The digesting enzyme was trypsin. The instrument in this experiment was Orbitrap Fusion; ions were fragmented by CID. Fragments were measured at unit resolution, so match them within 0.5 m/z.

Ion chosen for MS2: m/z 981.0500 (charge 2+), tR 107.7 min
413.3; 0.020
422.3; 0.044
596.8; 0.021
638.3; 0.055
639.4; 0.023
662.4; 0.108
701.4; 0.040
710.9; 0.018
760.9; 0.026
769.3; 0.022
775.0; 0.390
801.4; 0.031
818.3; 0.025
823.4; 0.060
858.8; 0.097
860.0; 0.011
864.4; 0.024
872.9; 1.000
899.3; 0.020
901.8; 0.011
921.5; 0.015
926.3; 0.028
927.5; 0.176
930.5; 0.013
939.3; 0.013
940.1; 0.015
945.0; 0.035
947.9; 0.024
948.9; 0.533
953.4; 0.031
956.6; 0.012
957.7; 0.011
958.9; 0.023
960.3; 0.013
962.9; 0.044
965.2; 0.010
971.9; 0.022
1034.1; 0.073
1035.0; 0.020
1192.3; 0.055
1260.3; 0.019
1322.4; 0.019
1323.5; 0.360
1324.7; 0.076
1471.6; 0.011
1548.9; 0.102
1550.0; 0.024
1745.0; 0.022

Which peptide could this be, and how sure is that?
- [+229.1629]-GGK[+229.1629]PEPPAMPQPVPT | confident, 99%

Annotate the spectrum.
413.3 y4, 638.3 y6, 769.3 y7, 701.4 b3, 927.5 b5, 596.8 b8^2+, 1323.5 b9, 662.4 b9^2+, 1548.9 b11, 775.0 b11^2+, 1745.0 b13, 872.9 b13^2+, 971.9 prec-18^2+, 639.4 y6 iso1, 1324.7 b9 iso1, 1550.0 b11 iso1

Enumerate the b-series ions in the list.
b3, b5, b8, b9, b11 and b13.